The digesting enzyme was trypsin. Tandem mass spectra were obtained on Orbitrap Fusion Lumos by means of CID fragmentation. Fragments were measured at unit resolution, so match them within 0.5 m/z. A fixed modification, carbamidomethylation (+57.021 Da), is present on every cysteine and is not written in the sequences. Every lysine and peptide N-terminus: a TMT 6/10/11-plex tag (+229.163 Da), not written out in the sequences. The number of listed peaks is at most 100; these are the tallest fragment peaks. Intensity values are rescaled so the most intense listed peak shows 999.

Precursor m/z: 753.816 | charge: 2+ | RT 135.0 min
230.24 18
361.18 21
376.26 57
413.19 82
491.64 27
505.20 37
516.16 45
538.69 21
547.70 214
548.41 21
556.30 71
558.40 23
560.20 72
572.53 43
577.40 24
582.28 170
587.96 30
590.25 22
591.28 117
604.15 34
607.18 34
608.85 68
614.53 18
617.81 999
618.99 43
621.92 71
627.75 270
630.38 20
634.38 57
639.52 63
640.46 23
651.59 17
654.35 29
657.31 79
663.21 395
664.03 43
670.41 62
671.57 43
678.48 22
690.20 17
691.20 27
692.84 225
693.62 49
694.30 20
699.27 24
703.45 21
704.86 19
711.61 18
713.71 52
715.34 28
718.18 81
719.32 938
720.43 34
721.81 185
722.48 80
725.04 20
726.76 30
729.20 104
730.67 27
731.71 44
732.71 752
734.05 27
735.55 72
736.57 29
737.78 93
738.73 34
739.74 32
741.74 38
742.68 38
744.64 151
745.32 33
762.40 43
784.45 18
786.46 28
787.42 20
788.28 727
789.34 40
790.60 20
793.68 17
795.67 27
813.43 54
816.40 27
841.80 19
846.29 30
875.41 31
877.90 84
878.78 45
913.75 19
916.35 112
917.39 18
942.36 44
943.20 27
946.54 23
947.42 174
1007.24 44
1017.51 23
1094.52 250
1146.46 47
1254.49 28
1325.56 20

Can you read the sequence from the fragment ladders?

Charge 2+ and m/z 753.816 put the neutral mass of the precursor at 1505.617 Da.

y-ion series, C-terminus onward, starting at 19.018 (water plus a proton):
y? 413.19: +394.17 = an open gap
y? 560.20: +147.01 = a mass that would fit F, or M(+15.99)
y? 691.20: +131.00 = M
y? 788.28: +97.08 = P
y? 916.35: +128.07 = Q
y? 1146.46: +230.11 = tentatively D + D, or E + T, or M + V, order unknown
From the last y ion up to MH+: 360.16 = M with the terminal +229.16

b ions read from the N-terminal end; the starting point is a proton (1.007):
b1 361.18: +360.17 = M with the terminal +229.16
b3 591.28: +230.10 = tentatively D + D, or E + T, or M + V, order unknown
b4 719.32: +128.04 = Q
b5 816.40: +97.08 = P
b6 947.42: +131.02 = M
b7 1094.52: +147.10 = a mass that would fit F, or M(+15.99)
b8 1254.49: +159.97 = C(+57.02)
b9 1325.56: +71.07 = A
Subtract the last b ion from the whole peptide (MH+, less water): 163.05 = Y

What the steps support is M{230.10}QPM{147.10}CAY; they leave the rest open.

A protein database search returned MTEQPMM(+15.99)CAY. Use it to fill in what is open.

230.10 = TE (calculated 230.090)
147.10 = M(+15.99) (calculated 147.035)
The peptide's calculated mass is 1505.623 Da.

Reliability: 98%
Interpreted peaks:
719.32	b4
788.28	y6
1094.52	b7
947.42	b6
744.64	p-18^2
591.28	b3
916.35	y7
413.19	y3
560.20	y4
1146.46	y9
789.34	y6+i
720.43	b4+i
1254.49	b8
816.40	b5
691.20	y5
361.18	b1
1325.56	b9
917.39	y7+i